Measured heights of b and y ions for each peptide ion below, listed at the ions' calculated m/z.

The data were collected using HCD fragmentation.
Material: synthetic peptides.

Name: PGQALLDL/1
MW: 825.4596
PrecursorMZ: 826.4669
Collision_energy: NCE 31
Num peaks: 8
155.081 50 b(2)
247.129 30 y(2)
283.140 919 b(3)
354.177 999 b(4)
467.261 749 b(5)
473.297 20 y(4)
580.345 270 b(6)
695.372 350 b(7)

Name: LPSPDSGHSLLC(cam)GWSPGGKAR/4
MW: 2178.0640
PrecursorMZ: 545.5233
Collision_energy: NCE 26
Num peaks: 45
175.119 25 y(1)
211.144 202 b(2)
246.156 13 y(2)
293.177 923 y(6) 2+
298.176 101 b(3)
336.693 278 y(7) 2+
359.175 25 y(10) 3+
374.251 13 y(3)
396.188 101 b(8) 2+
429.733 25 y(8) 2+
431.272 51 y(4)
439.704 114 b(9) 2+
458.243 89 y(9) 2+
488.294 177 y(5)
496.246 114 b(10) 2+
509.261 38 y(14) 3+
510.256 38 b(5)
538.259 266 y(10) 2+
552.788 63 b(11) 2+
557.279 126 y(16) 3+
585.347 999 y(6)
594.801 202 y(11) 2+
595.621 63 y(17) 3+
627.972 911 y(18) 3+
632.803 51 b(12) 2+
654.309 25 b(7)
656.983 721 y(19) 3+
661.314 177 b(13) 2+
672.379 303 y(7)
689.334 557 y(20) 3+
694.859 152 y(13) 2+
754.354 51 b(14) 2+
763.388 25 y(14) 2+
791.368 25 b(8)
797.870 63 b(15) 2+
835.415 51 y(16) 2+
858.458 25 y(8)
878.400 38 b(9)
892.928 25 y(17) 2+
915.480 63 y(9)
941.455 126 y(18) 2+
984.971 25 y(19) 2+
991.484 38 b(10)
1075.510 25 y(10)
1104.568 25 b(11)

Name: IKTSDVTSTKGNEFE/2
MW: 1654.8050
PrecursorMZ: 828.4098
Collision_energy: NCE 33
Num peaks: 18
148.060 200 y(1)
242.186 999 b(2)
295.129 290 y(2)
343.234 340 b(3)
545.293 250 b(5)
644.361 220 b(6)
681.349 120 b(13) 2+
723.331 529 y(6)
745.409 190 b(7)
754.883 170 b(14) 2+
771.868 490 y(14) 2+
824.378 250 y(7)
911.411 380 y(8)
1012.458 589 y(9)
1111.527 290 y(10)
1226.554 120 y(11)
1313.586 300 y(12)
1414.633 839 y(13)

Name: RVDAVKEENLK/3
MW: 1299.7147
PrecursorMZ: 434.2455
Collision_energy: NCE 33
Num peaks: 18
147.113 410 y(1)
256.177 30 b(2)
260.197 100 y(2)
371.204 719 b(3)
374.240 80 y(3)
380.714 100 y(6) 2+
399.727 80 b(7) 2+
442.241 999 b(4)
464.248 60 b(8) 2+
465.766 50 y(8) 2+
503.282 130 y(4)
521.270 100 b(9) 2+
541.309 629 b(5)
632.325 380 y(5)
669.404 90 b(6)
760.420 250 y(6)
798.447 30 b(7)
927.489 30 b(8)

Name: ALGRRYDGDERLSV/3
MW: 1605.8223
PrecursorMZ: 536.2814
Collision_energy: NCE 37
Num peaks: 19
118.086 90 y(1)
185.128 90 b(2)
205.118 140 y(2)
277.680 110 b(5) 2+
359.211 20 b(6) 2+
398.251 10 b(4)
416.725 999 b(7) 2+
445.236 20 b(8) 2+
474.303 50 y(4)
502.749 639 b(9) 2+
567.270 100 b(10) 2+
603.346 340 y(5)
605.297 30 y(10) 2+
701.863 10 b(12) 2+
718.373 20 y(6)
745.379 10 b(13) 2+
775.394 200 y(7)
890.421 30 y(8)
1053.485 20 y(9)

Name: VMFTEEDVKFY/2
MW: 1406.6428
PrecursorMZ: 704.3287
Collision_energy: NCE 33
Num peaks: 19
182.081 260 y(1)
231.116 999 b(2)
329.150 350 y(2)
378.185 120 b(3)
457.245 739 y(3)
479.232 50 b(4)
515.740 30 y(8) 2+
556.313 210 y(4)
589.274 20 y(9) 2+
608.275 30 b(5)
671.340 150 y(5)
800.383 210 y(6)
852.344 120 b(7)
929.425 310 y(7)
951.413 30 b(8)
1030.473 460 y(8)
1177.541 450 y(9)
1226.576 30 b(10)
1308.582 70 y(10)

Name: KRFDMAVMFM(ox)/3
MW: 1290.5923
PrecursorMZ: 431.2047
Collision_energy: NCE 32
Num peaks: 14
166.053 999 y(1)
274.153 90 b(4) 2+
285.203 20 b(2)
313.122 240 y(2)
339.673 20 b(5) 2+
375.192 100 b(6) 2+
424.726 180 b(7) 2+
432.272 20 b(3)
490.246 30 b(8) 2+
547.299 160 b(4)
678.339 120 b(5)
749.376 340 b(6)
848.445 440 b(7)
979.485 220 b(8)

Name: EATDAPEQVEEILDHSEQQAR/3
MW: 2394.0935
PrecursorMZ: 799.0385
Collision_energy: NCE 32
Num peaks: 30
175.119 80 y(1)
201.087 200 b(2)
246.156 40 y(2)
302.135 30 b(3)
374.215 50 y(3)
417.162 70 b(4)
428.207 50 y(7) 2+
485.720 30 y(8) 2+
488.199 60 b(5)
502.273 80 y(4)
542.263 50 y(9) 2+
598.805 40 y(10) 2+
631.316 100 y(5)
663.326 50 y(11) 2+
718.348 200 y(6)
727.847 120 y(12) 2+
777.381 170 y(13) 2+
841.411 170 y(14) 2+
855.407 300 y(7)
905.932 140 y(15) 2+
954.458 999 y(16) 2+
970.434 260 y(8)
989.977 140 y(17) 2+
1047.490 90 y(18) 2+
1083.518 260 y(9)
1098.014 60 y(19) 2+
1196.602 120 y(10)
1325.644 90 y(11)
1454.687 130 y(12)
1553.755 50 y(13)

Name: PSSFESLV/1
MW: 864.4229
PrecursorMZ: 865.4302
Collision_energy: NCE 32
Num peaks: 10
185.092 370 b(2)
231.170 70 y(2)
272.124 729 b(3)
318.202 40 y(3)
419.193 470 b(4)
447.245 40 y(4)
548.235 999 b(5)
594.313 30 y(5)
635.267 679 b(6)
748.351 290 b(7)

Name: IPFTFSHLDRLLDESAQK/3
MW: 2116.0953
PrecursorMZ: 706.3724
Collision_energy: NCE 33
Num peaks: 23
147.113 454 y(1)
211.144 204 b(2)
275.171 159 y(2)
433.241 91 y(4)
459.260 114 b(4)
530.293 182 y(9) 2+
562.283 295 y(5)
644.349 114 y(11) 2+
664.362 91 b(11) 2+
677.310 114 y(6)
712.878 159 y(12) 2+
756.394 295 y(13) 2+
778.417 68 b(13) 2+
790.394 45 y(7)
829.928 500 y(14) 2+
830.420 295 b(7)
842.938 68 b(14) 2+
880.452 999 y(15) 2+
886.454 68 b(15) 2+
953.987 749 y(16) 2+
1002.513 363 y(17) 2+
1059.579 68 y(9)
1174.606 68 y(10)